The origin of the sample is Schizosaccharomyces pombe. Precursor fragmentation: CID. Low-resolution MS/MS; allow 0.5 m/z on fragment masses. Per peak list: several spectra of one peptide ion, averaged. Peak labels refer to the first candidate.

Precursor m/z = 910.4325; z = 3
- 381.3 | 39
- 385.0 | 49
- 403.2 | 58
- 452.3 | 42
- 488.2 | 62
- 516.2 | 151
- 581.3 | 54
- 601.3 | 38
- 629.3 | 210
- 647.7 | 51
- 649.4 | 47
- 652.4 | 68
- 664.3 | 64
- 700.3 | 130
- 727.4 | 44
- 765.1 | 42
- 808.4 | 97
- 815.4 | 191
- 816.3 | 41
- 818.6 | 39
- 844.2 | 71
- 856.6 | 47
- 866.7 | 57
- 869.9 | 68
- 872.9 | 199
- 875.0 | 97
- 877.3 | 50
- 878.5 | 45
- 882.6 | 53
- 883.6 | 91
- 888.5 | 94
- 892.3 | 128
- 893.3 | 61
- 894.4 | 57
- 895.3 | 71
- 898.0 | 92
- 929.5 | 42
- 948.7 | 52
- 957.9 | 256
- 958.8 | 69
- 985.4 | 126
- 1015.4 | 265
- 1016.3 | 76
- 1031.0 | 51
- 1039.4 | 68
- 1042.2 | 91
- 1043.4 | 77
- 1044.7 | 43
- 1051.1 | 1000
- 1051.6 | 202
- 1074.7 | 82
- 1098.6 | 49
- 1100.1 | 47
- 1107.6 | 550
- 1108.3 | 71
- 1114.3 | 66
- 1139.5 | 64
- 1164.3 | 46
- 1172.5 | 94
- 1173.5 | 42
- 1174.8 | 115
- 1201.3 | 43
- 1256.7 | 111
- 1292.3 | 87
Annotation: 381.3 -> y3 +YAK; 452.3 -> y4 +A; 581.3 -> y5 +E; 652.4 -> y6 +A; 1172.5 -> y10; 808.4 -> y14²⁺; 872.9 -> y15²⁺ +E; 929.5 -> y16²⁺ +I; 1015.4 -> y18²⁺ +DG; 1051.1 -> y19²⁺ +A; 1107.6 -> y20²⁺ +I; 403.2 -> b4; 516.2 -> b5 +L; 629.3 -> b6 +I; 700.3 -> b7 +A; 985.4 -> b10 +DGI; 1039.4 -> b19²⁺; 1139.5 -> b21²⁺ +AE; 1256.7 -> b23²⁺ +AY; 1292.3 -> b24²⁺ +A; 892.3 -> b17-H2O²⁺; 488.2 -> a5; 815.4 -> y7 or b8; 957.9 -> y17²⁺ or b18²⁺; 1173.5 -> y10+i
ID: Q(pyro)FSGLIADGIESDQLEDIYAEAYAK
Match confidence: firm
Monoisotopic mass: 2728.2756 Da
Matched intensity: 62%
Residues whose order the peaks leave open: Q1-G4, D8-G9, S12-L15, E16-Y19